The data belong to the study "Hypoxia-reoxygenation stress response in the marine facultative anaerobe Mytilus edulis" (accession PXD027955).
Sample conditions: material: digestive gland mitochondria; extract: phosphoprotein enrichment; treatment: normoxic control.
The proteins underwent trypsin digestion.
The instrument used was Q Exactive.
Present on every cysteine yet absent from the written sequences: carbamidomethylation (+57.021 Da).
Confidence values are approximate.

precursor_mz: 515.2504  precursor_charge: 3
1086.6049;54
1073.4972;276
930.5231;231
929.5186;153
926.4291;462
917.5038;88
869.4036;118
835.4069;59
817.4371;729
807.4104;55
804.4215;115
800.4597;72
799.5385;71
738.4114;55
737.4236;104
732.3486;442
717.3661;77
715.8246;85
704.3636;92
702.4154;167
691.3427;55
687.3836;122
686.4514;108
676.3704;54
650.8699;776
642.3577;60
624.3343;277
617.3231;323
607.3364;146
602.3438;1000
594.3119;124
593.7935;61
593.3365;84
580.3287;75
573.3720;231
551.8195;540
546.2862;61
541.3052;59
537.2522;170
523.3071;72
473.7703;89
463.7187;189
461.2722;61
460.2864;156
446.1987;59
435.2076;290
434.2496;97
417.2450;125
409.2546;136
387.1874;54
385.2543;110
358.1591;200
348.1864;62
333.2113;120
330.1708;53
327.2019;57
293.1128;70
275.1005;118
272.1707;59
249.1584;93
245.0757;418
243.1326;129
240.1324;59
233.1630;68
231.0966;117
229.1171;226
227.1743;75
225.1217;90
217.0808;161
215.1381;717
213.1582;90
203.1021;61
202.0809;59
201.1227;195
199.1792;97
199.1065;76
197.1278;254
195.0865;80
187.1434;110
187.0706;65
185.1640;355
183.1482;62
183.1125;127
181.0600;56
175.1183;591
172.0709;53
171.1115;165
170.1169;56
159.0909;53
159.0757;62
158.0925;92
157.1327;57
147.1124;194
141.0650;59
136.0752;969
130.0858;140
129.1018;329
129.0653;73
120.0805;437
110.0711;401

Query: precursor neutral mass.
Take the m/z, subtract 1.00728, multiply what remains by 3, and you get 1542.729 Da.

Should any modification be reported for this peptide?
Yes. Present: deamidation on N8.

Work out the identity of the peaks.
y1 at 175.1183, y3 at 417.2450, y4 at 546.2862, y5 at 617.3231, y6 at 732.3486, y7 at 869.4036, y7++ at 435.2076, y8 at 926.4291, y8++ at 463.7187, y9 at 1073.4972, y9++ at 537.2522, y10++ at 593.7935, y12++ at 715.8246, b2 at 229.1171, b3 at 358.1591, y1-NH3 at 158.0925, a2 at 201.1227, imm H at 110.0711, imm F at 120.0805

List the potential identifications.
IDELFGHN(deam)AELER
Estimated probability: 0.99

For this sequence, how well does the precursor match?
Calculated m/z 515.2511 implies an error of -1.3 ppm.

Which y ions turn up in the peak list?
y1, y3, y4, y5, y6, y7, y8, y9, y10 and y12.

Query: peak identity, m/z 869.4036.
For m/z 869.4036, the assignment is y7: the last 7 residues (HNAELER), charge 1+.